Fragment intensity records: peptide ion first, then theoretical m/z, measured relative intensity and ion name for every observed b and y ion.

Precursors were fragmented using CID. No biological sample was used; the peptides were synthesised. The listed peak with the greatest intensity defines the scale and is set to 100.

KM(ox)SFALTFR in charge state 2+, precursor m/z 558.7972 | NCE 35
175.119	2	y1
276.138	7	b2
291.141	1	b5(2+)
304.182	1	y5(2+)
322.187	5	y2
347.683	1	b6(2+)
363.170	1	b3
377.716	1	y6(2+)
421.232	1	y7(2+)
423.235	15	y3
494.750	12	y8(2+)
510.238	4	b4
536.319	20	y4
581.275	3	b5
607.356	22	y5
694.359	4	b6
754.425	18	y6
795.407	3	b7
841.457	82	y7
942.475	4	b8
988.492	100	y8

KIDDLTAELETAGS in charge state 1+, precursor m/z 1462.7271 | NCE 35
464.199	1	y5
472.240	7	b4
577.283	2	y6
585.324	12	b5
686.372	25	b6
706.325	2	y7
757.409	43	b7
777.362	2	y8
878.410	2	y9
886.452	72	b8
991.494	6	y10
999.536	71	b9
1106.521	4	y11
1128.578	92	b10
1221.548	6	y12
1229.626	51	b11
1300.663	100	b12
1334.632	1	y13
1357.685	23	b13

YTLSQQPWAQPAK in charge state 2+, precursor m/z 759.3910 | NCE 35
218.150	1	y2
265.118	2	b2
315.203	34	y3
378.202	1	b3
399.219	1	y7(2+)
443.261	10	y4
463.248	1	y8(2+)
465.234	3	b4
514.298	9	y5
527.277	1	y9(2+)
570.793	3	y10(2+)
593.293	10	b5
627.336	24	y11(2+)
677.859	3	y12(2+)
700.378	3	y6
721.352	28	b6
797.430	100	y7
818.404	1	b7
925.489	29	y8
1004.484	5	b8
1053.548	13	y9
1075.521	12	b9
1140.580	21	y10
1203.579	32	b10
1253.664	5	y11
1300.632	1	b11
1354.711	1	y12
1371.669	5	b12

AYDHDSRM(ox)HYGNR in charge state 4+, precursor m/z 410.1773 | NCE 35
175.119	1	y1
216.107	1	y5(3+)
235.108	2	b2
244.100	1	b4(2+)
255.127	3	y4(2+)
289.162	1	y2
331.468	1	b8(3+)
346.163	100	y8(3+)
346.183	100	y3
350.135	1	b3
377.154	2	b9(3+)
384.505	1	y9(3+)
397.174	1	y6(2+)
423.180	1	b7(2+)
430.191	9	y10(3+)
450.516	1	b11(3+)
468.534	39	y11(3+)
475.225	1	y7(2+)
487.194	1	b4
496.698	1	b8(2+)
509.247	2	y4
518.741	2	y8(2+)
522.888	12	y12(3+)
565.228	4	b9(2+)
576.254	1	y9(2+)
602.221	23	b5
644.784	1	y10(2+)
646.306	1	y5
675.270	1	b11(2+)
732.292	1	b12(2+)
793.341	1	y6
845.354	1	b7
949.442	1	y7
992.389	1	b8

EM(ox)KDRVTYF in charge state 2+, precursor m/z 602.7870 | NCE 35
260.607	1	b4(2+)
277.085	9	b2
329.150	39	y2
338.658	1	b5(2+)
343.187	1	y5(2+)
388.192	4	b6(2+)
405.180	3	b3
430.197	6	y3
464.748	14	y7(2+)
520.207	100	b4
520.247	100	b8(2+)
529.266	19	y4
538.266	71	y8(2+)
676.308	4	b5
685.367	24	y5
775.377	12	b6
800.394	18	y6
876.424	23	b7
928.489	22	y7
1039.488	5	b8

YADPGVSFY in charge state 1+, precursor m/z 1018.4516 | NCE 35
329.150	1	y2
350.135	1	b3
416.182	1	y3
447.187	1	b4
504.209	3	b5
515.250	1	y4
572.271	1	y5
603.277	57	b6
669.324	100	y6
690.309	24	b7
784.351	21	y7
837.378	76	b8
855.388	5	y8

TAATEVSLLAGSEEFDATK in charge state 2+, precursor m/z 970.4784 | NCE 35
319.198	2	y3
345.177	1	b4
434.225	4	y4
474.219	1	b5
527.738	1	y10(2+)
573.288	3	b6
581.293	6	y5
584.280	1	y11(2+)
640.822	1	y12(2+)
660.320	1	b7
684.338	1	y13(2+)
710.336	7	y6
733.872	1	y14(2+)
773.404	6	b8
798.394	1	y15(2+)
839.378	12	y7
848.917	1	y16(2+)
884.436	1	y17(2+)
886.488	18	b9
926.410	24	y8
957.525	27	b10
983.432	100	y9
1014.547	9	b11
1054.469	53	y10
1101.579	5	b12
1167.553	30	y11
1230.621	2	b13
1280.637	7	y12
1359.664	5	b14
1367.669	14	y13
1466.737	5	y14
1506.732	5	b15
1595.780	2	y15
1621.759	6	b16
1692.796	5	b17
1696.828	1	y16
1793.844	6	b18

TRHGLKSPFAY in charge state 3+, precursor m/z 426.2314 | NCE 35
129.582	2	b2(2+)
226.622	8	b4(2+)
258.156	9	b2
356.687	98	y6(2+)
390.727	1	b7(2+)
395.215	8	b3
400.187	1	y3
413.229	1	y7(2+)
441.740	1	y8(2+)
452.236	4	b4
510.269	2	y9(2+)
548.307	100	b10(2+)
565.320	21	b5
584.271	2	y5
588.320	1	y10(2+)
693.415	4	b6
712.366	4	y6
780.448	1	b7
825.451	1	y7
877.500	1	b8
882.472	1	y8
1024.569	1	b9